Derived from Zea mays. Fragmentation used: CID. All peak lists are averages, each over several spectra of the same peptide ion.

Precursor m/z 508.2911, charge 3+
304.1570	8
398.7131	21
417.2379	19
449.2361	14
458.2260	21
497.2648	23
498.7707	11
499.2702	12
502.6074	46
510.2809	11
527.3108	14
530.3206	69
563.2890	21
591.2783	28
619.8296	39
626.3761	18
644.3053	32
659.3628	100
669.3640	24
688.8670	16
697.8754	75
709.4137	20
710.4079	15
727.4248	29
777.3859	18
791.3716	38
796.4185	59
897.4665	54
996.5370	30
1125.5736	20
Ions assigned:
mz,ion
304.1570,y2
417.2379,y3
530.3206,y4
659.3628,y5
796.4185,y6
398.7131,y6^2+
897.4665,y7
449.2361,y7^2+
996.5370,y8
498.7707,y8^2+
1125.5736,y9
563.2890,y9^2+
619.8296,y10^2+
669.3640,y11^2+
697.8754,y12^2+
527.3108,b5
626.3761,b6
727.4248,b7
497.2648,b9^2+
688.8670,y12-H2O^2+
510.2809,b5-NH3
709.4137,b7-H2O
502.6074,precursor-NH3^3+
499.2702,y8^2+ isotope
710.4079,b7-H2O isotope
Ranking:
- KGVLEVTHELLER - 0.99
Modified residues: none | Molecular formula: C67H115N19O21 | Share of listed intensity explained: 85% | Backbone bonds with an ion: 11 of 12 | Order not shown by the fragments: E12-R13